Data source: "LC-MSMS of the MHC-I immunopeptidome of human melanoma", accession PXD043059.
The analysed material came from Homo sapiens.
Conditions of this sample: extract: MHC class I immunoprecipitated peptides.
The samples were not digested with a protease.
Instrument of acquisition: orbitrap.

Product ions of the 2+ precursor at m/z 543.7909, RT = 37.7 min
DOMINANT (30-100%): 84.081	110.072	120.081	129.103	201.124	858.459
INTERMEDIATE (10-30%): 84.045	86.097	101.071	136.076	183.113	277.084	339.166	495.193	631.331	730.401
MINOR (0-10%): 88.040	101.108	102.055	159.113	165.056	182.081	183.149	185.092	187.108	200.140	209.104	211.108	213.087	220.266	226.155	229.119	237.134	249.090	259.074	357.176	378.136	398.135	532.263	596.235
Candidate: EVQVVRGHY (prob. 99%)
Calculated monoisotopic mass: 1085.5618 Da
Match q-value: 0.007
Precursor neutral mass: 1085.567 Da
Ions assigned: 84.045 (Imm-E-H2O), 101.071 (Imm-Q), 102.055 (a1+), 110.072 (Imm-H), 136.076 (Imm-Y), 182.081 (y1+), 201.124 (a2+), 211.108 (b2-H2O+), 229.119 (b2+), 339.166 (b3-H2O+), 357.176 (b3+), 532.263 (y4+), 631.331 (y5+), 730.401 (y6+), 858.459 (y7+)